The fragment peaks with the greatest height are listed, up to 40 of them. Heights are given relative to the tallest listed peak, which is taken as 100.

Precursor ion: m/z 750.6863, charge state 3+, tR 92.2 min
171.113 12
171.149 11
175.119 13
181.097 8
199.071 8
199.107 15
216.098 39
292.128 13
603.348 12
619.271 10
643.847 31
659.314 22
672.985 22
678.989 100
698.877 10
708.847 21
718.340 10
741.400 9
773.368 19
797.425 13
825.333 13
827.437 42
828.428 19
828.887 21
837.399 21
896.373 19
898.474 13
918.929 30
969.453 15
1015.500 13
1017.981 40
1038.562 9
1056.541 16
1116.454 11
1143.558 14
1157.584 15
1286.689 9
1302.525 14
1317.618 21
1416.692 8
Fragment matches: y1 +R 175.119, y5 603.348, y7 +GH 797.425, y8 +T 898.474, y10 +GT 1056.541, y11 +T 1157.584, y12 +C[Carbamidomethyl] 1317.618, y12++ 659.314, y13 +V 1416.692, y13++ 708.847, y14++ +E 773.368, y15++ +Q 837.399, y16++ +Y 918.929, y17++ +T 969.453, y18++ +P 1017.981, y18+++ 678.989, b2 +TN 216.098, y15-NH3++ 828.887, b2-NH3 199.071, int. PT-CO 171.113, int. PT-H2O 181.097, int. PT 199.107, int. YQ 292.128, int. PTYQE 619.271, int. PTYQEV 718.340
Best hit: TNPTYQEVC[Carbamidomethyl]TGTTGHTEVVR
Chance of being right: 0.99
Formula: C93H148N28O35S; Error: -0.5 ppm; Backbone bonds with an ion: 13 of 19; Order not fixed by the main ion series: T1-N2, G11-T12, G14-H15, T16-V19

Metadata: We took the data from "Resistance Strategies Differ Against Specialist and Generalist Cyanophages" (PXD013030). Experimental condition: organism: Synechococcus; treatment: cyanophage infection. Proteins were subjected to digestion with trypsin. Peptides were fragmented with HCD and the spectra were recorded on Q Exactive.